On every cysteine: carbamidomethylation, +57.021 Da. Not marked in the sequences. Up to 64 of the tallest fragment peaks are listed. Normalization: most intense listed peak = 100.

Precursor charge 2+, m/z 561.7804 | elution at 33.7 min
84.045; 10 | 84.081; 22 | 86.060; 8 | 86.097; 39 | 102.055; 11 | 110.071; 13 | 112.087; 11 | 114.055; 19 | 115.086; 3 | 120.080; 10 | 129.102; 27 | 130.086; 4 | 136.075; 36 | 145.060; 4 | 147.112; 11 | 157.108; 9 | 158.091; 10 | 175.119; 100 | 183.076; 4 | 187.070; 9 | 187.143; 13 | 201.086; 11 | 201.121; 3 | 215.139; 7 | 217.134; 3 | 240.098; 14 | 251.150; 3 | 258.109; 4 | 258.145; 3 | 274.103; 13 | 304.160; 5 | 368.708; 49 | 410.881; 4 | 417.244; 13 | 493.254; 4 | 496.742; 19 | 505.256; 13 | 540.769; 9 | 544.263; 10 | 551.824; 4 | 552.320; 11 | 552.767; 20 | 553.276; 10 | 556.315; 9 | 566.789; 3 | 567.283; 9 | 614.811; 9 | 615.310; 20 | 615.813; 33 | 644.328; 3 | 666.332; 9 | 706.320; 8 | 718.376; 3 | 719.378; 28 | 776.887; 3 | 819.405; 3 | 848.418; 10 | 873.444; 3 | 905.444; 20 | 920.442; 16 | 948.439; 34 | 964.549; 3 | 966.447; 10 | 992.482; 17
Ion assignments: {"y1 +R": 175.119, "y2 +E": 304.160, "y3 +L": 417.244, "y5^2+ +YR": 368.708, "y8^2+ +SGE": 505.256, "b1 +[Acetyl]-A": 114.055, "b2 +S": 201.086, "b3 +G": 258.109, "b6 +EYR": 706.320, "b7 +L": 819.405, "b8 +E": 948.439, "y1-H2O": 157.108, "y1-NH3": 158.091, "y4-NH3": 556.315, "y5-NH3": 719.378, "y6-NH3": 848.418, "y7-NH3": 905.444, "y8-NH3": 992.482, "y8-NH3^2+": 496.742, "b2-H2O": 183.076, "b3-H2O": 240.098, "a1": 86.060, "a8": 920.442, "internal SG": 145.060, "internal GE": 187.070, "internal SGE": 274.103, "E-H2O immonium": 84.045, "L/I immonium": 86.097, "E immonium": 102.055, "R-NH3 immonium": 112.087, "Y immonium": 136.075}
Proposed peptide: [Acetyl]-ASGEYRLER (99%)
Mods: acetylation on the N-terminus
Intensity explained: 65%
Order not shown by the fragments: Y5-R6

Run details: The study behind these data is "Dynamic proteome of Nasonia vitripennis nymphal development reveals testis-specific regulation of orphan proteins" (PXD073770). The sample analysed here came from Nasonia vitripennis. Peptides were generated by digestion with trypsin. The peptides were measured on Q Exactive HF.